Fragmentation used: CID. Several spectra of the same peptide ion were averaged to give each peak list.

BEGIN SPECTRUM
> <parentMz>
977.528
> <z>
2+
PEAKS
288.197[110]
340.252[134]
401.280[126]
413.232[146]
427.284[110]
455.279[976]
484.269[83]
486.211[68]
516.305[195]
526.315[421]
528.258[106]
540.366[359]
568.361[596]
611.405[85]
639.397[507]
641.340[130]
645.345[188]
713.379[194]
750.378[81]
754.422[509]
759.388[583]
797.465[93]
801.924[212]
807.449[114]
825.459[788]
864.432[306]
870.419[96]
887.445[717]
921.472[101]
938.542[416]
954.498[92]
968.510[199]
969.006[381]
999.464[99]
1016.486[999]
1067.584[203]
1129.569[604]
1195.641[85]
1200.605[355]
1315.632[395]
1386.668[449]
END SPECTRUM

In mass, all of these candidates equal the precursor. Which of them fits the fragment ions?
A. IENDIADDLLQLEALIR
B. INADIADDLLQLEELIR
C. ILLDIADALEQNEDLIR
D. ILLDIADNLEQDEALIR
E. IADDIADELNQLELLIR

C fits best. Matched b and y ions: 3 for A, 2 for B, 22 for C, 12 for D and 3 for E.

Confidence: 0.99
Assignments: 288.197 is y2+ | 401.280 is y3+ | 516.305 is y4+ | 645.345 is y5+ | 759.388 is y6+ | 887.445 is y7+ | 1016.486 is y8+ | 1129.569 is y9+ | 1200.605 is y10+ | 1315.632 is y11+ | 1386.668 is y12+ | 750.378 is y13++ | 864.432 is y15++ | 340.252 is b3+ | 455.279 is b4+ | 568.361 is b5+ | 639.397 is b6+ | 754.422 is b7+ | 825.459 is b8+ | 938.542 is b9+ | 1067.584 is b10+ | 1195.641 is b11+ | 870.419 is y7-NH3+ | 999.464 is y8-NH3+ | 807.449 is b8-H2O+ | 427.284 is a4+ | 540.366 is a5+ | 611.405 is a6+ | 797.465 is a8+ | 968.510 is precursor-H2O++ | 969.006 is precursor-NH3++ | 413.232 is int LDIA